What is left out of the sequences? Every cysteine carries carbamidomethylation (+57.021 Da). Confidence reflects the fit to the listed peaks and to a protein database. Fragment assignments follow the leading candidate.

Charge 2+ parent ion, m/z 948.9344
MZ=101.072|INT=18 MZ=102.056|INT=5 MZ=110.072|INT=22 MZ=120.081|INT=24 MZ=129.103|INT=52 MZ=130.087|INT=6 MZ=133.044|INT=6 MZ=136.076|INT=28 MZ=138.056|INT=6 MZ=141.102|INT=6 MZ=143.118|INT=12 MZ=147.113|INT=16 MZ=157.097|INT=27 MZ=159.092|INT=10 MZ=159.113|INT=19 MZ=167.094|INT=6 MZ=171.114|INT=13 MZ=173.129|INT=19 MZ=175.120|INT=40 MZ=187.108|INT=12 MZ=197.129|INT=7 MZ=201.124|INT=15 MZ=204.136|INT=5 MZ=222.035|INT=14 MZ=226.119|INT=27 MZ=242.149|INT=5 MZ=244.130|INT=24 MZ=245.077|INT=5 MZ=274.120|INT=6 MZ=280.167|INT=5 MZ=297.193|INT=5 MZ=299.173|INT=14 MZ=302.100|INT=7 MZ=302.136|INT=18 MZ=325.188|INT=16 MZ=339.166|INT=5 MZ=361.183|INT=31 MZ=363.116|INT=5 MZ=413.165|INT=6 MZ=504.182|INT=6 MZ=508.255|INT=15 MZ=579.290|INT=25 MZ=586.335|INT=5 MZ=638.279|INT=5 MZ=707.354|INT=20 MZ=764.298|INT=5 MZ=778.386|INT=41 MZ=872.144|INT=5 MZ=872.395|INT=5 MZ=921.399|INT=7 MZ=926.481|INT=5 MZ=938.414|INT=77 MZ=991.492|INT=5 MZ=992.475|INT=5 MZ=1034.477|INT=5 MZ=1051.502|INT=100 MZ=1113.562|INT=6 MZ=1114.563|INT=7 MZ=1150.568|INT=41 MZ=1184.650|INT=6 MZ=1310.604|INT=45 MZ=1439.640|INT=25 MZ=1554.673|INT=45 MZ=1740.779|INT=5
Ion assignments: y1+ at 175.120, y3+ at 361.183, y4+ at 508.255, y5+ at 579.290, y6+ at 707.354, y7+ at 778.386, y8+ at 938.414, y9+ at 1051.502, y10+ at 1150.568, y11+ at 1310.604, y12+ at 1439.640, y13+ at 1554.673, y15+ at 1740.779, b2+ at 157.097, b3+ at 244.130, y8-NH3+ at 921.399, y9-NH3+ at 1034.477, b3-H2O+ at 226.119, b4-H2O+ at 325.188, a2+ at 129.103, int VS-CO at 159.113, int VS at 187.108, int DE at 245.077, int LC at 274.120, int SVD at 302.136, imm. Q at 101.072, imm. E at 102.056, imm. F at 120.081, imm. C(cam) at 133.044
Best match: GVSVDECVLCAQAFGQ[+0.9840]R
How sure: 99%
PTMs: deamidation on Q16 | Monoisotopic mass: 1895.8506 Da | Backbone bonds with an ion: 14 of 16 | Protein match: Formimidoyltransferase-cyclodeaminase (FTCD, O95954) | Species: Homo sapiens | Observed mass: 1895.854 Da | Order not fixed by the main ion series: G1-V2, G15-Q16

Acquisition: The material is from Homo sapiens. The digesting enzyme was trypsin. The peptide ions were fragmented by HCD.